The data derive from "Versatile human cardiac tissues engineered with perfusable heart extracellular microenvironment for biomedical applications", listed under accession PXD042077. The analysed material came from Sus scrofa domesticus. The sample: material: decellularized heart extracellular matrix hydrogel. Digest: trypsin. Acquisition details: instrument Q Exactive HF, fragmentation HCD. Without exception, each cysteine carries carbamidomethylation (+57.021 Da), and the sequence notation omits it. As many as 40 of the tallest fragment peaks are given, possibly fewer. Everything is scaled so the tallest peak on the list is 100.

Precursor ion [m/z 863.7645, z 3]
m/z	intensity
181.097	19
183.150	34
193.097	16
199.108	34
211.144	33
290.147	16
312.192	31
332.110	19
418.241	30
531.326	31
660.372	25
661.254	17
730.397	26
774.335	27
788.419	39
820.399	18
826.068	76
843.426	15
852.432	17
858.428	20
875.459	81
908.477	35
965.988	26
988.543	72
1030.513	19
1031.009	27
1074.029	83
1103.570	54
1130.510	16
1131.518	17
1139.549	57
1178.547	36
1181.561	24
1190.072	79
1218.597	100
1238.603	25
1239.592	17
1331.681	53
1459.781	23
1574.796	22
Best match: LPTMSEDLQDKIDDLSQEIKDR
P(correct): 99%
Lower-ranked matches: n/a
Mods: none; Error: +3.0 ppm; Intensity explained: 90%; Precursor neutral mass: 2588.272 Da; Residues the ladder does not order: L8-Q9, S16-Q17, D21-R22
Fragment matches:
1218.597	y10
1074.029	y18++
875.459	y7
1190.072	y20++
826.068	y21+++
988.543	y8
1139.549	y19++
1103.570	y9
1331.681	y11
908.477	y15++
183.150	a2
199.108	internal PT
211.144	b2
312.192	b3
531.326	y4
418.241	y3
1031.009	y17++ 13C
774.335	b7
965.988	y16++
730.397	y12++
660.372	y5
1238.603	y21++
1181.561	y20-NH3++
1459.781	y12
1574.796	y13
858.428	y7-NH3
332.110	internal SED
1030.513	y17++
181.097	internal PT-H2O
661.254	internal PTMSED
1131.518	b10 13C
290.147	y2
1130.510	b10
843.426	y14-NH3++